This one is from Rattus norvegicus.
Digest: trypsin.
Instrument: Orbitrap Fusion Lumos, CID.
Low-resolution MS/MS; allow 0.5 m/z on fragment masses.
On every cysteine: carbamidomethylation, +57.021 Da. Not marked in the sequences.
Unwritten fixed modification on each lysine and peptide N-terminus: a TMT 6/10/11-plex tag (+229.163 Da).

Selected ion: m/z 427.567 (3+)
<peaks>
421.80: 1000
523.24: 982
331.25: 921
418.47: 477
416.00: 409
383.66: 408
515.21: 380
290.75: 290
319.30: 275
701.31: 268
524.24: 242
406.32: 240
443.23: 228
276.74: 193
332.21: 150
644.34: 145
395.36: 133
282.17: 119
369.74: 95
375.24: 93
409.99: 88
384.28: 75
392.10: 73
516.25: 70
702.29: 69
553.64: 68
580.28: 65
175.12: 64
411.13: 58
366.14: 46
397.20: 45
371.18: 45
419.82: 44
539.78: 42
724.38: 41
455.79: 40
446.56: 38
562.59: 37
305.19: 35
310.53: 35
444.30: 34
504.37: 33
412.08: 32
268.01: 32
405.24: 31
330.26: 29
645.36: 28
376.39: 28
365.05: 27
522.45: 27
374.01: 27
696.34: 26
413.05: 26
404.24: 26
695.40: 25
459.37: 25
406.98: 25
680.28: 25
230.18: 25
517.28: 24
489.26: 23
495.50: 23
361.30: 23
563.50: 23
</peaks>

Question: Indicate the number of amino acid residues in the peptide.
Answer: The peptide has 10 residues.

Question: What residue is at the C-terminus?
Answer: Arginine (R)

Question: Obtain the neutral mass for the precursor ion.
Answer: 1279.679 Da, the result of (m/z minus 1.00728) times 3.

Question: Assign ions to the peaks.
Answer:
175.12 y1 +R
371.18 y3 +PV
515.21 y5 +SG
644.34 y6 +E
701.31 y7 +G
443.23 b2 +VN
580.28 b3 +H
290.75 b3++
319.30 b4++ +G
383.66 b5++ +E
418.47 b6-H2O++
421.80 prec-H2O+++
444.30 b2 13C
516.25 y5 13C
645.36 y6 13C
702.29 y7 13C

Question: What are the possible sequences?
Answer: VNHGESGPVR
Match confidence: firm

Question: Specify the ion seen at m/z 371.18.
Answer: It is y3 at m/z 371.18: the last 3 residues (PVR), charge 1+.